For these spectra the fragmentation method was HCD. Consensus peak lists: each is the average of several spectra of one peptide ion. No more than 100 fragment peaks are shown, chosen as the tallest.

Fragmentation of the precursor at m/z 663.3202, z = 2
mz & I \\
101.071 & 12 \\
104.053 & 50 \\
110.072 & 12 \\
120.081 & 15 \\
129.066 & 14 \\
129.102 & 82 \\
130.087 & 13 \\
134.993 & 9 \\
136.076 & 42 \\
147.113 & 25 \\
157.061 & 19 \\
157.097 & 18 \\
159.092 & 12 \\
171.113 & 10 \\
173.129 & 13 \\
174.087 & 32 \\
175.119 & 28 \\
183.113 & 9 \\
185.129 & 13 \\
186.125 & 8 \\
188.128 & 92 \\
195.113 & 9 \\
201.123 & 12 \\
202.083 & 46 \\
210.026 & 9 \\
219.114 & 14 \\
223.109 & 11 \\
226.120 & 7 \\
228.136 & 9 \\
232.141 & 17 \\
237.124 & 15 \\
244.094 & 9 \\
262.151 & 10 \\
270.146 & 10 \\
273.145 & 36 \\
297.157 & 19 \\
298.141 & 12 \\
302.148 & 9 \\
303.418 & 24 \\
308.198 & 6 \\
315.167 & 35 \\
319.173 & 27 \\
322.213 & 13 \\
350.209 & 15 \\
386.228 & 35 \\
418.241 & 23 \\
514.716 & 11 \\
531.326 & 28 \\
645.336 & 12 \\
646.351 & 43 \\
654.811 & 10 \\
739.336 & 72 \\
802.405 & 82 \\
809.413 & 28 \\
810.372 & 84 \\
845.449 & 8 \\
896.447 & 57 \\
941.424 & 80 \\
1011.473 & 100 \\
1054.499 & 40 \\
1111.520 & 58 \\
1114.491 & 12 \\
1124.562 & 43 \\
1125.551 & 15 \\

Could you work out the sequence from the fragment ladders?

The neutral mass calculated from the precursor m/z 663.3202 and charge 2+ is 1324.626 Da.

Here is the y series, read from the C-terminus and starting from water plus a proton (19.018):
y1 175.119: +156.101 = R
y2 232.141: +57.022 = G
y3 319.173: +87.032 = S
y4 418.241: +99.068 = V
y5 531.326: +113.085 = L/I
y6 646.351: +115.025 = D
y7 809.413: +163.062 = Y
y8 896.447: +87.034 = S
y9 1011.473: +115.026 = D
y10 1124.562: +113.089 = L/I
What is left from the last y ion to MH+: 201.07 = a gap, perhaps N + S

Reading from the N-terminal end, the b series starts at a proton (1.007):
b2 202.083: +201.076 = a gap, perhaps N + S
b3 315.167: +113.084 = L/I

Sequence with mass gaps: {201.076}LDSYDLVSGR. Leu and Ile weigh the same, so both are written L.

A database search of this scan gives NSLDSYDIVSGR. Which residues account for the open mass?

201.076 = NS (calculated 201.075)
Peptide mass: 1324.626 Da (calculated).

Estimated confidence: almost certain
Assignments: imm(Y) (136.076), a2 (174.087), y1 (175.119), b2 (202.083), y2 (232.141), b3-H2O (297.157), b3-NH3 (298.141), y3-NH3 (302.148), b3 (315.167), y3 (319.173), y4 (418.241), y5 (531.326), y6 (646.351), prec-NH3 2+ (654.811), y7 (809.413), y8 (896.447), y9 (1011.473), y10 (1124.562), y10 13C (1125.551)